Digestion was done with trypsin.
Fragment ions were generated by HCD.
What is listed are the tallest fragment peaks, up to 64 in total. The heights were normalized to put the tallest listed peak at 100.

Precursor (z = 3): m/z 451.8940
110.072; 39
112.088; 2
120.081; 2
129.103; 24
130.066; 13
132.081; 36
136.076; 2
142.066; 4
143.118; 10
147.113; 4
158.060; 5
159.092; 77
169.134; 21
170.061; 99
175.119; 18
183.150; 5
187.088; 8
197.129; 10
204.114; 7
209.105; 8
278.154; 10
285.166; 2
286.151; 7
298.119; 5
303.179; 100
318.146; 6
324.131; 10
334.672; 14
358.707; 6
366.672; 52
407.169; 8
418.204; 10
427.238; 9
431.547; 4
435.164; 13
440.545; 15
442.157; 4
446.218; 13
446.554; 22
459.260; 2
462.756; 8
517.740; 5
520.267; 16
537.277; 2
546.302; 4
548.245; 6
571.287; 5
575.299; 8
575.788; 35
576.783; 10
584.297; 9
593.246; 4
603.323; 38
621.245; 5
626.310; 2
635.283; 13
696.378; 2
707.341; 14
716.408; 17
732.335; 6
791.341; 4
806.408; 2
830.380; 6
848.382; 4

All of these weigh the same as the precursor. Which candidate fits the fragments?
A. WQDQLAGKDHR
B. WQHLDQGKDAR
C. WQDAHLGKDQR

Choose C, WQDAHLGKDQR. Matched b and y ions per candidate: 5 for A, 4 for B and 11 for C.

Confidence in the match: 99%
Ions assigned: 175.119 = y1, 303.179 = y2, 418.204 = y3, 546.302 = y4, 603.323 = y5, 716.408 = y6, 358.707 = y6^2, 427.238 = y7^2, 462.756 = y8^2, 520.267 = y9^2, 584.297 = y10^2, 285.166 = y2-H2O, 286.151 = y2-NH3, 575.299 = y10-H2O^2, 575.788 = y10-NH3^2, 298.119 = b2-NH3, 621.245 = b5-NH3, 791.341 = b7-NH3, 517.740 = b9-NH3^2, 446.218 = parent-NH3^3, 209.105 = AH internal, 324.131 = DAH internal, 110.072 = immonium H, 112.088 = immonium R-NH3, 159.092 = immonium W, 446.554 = parent-NH3^3 isotope